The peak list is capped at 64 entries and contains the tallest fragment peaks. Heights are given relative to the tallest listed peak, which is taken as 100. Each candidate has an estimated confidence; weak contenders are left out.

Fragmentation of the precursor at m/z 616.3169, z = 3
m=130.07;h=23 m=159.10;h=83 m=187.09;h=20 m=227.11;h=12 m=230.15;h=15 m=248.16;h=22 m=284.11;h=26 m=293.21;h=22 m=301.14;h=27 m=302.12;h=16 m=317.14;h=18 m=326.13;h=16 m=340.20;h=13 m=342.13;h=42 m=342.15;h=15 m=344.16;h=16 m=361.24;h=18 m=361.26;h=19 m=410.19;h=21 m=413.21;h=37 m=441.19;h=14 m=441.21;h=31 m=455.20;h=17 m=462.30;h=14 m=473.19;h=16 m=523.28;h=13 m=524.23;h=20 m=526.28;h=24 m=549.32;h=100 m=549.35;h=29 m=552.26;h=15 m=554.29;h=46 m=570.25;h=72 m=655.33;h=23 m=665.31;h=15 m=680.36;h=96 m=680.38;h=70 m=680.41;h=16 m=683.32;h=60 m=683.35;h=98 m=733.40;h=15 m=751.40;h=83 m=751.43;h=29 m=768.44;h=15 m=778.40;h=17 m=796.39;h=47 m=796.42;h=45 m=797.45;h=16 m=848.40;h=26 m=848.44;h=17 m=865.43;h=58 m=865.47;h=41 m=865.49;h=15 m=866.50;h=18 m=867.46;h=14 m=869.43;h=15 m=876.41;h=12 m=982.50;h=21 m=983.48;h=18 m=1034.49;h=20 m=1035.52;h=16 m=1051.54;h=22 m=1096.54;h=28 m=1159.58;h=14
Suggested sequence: LPEDVEIWNAMSTLTK
Chance of being right: 0.99
Calculated monoisotopic mass: 1845.9183 Da; Precursor error: +5.7 ppm; Matched intensity: 56%; Bond coverage: 13 of 15; Neutral mass: 1845.929 Da; Order not shown by the fragments: P2-E3, T15-K16
Fragment matches: immonium W = 159.10, y2-H2O = 230.15, y2 = 248.16, int(WN) = 301.14, b3 = 340.20, int(PED) = 342.13, y3 = 361.24, b4 = 455.20, y4 = 462.30, int(EDVE) = 473.19, y9++ = 526.28, y5 = 549.32, b5 = 554.29, int(PEDVE) = 570.25, a6 = 655.33, b6-H2O = 665.31, y6 = 680.36, b6 = 683.32, y7-H2O = 733.40, y7 = 751.40, b7-H2O = 778.40, b7 = 796.42, y8-NH3 = 848.40, y8 = 865.43, y15++ = 867.46, b8 = 982.50, y9-NH3 = 1034.49, y9 = 1051.54, b9 = 1096.54

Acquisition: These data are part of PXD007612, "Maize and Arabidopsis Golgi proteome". Organisms in this study: Arabidopsis thaliana and Zea mays. Sucrose-gradient flotation centrifugation of membranes, optional free-flow electrophoresis fractionation, acetone precipitation, overnight trypsin digestion; nanoLC on C18 ChromXP trap and analytical columns (120 min) coupled to a TripleTOF 5600 plus. Digest: trypsin. Acquisition was done on TripleTOF 5600.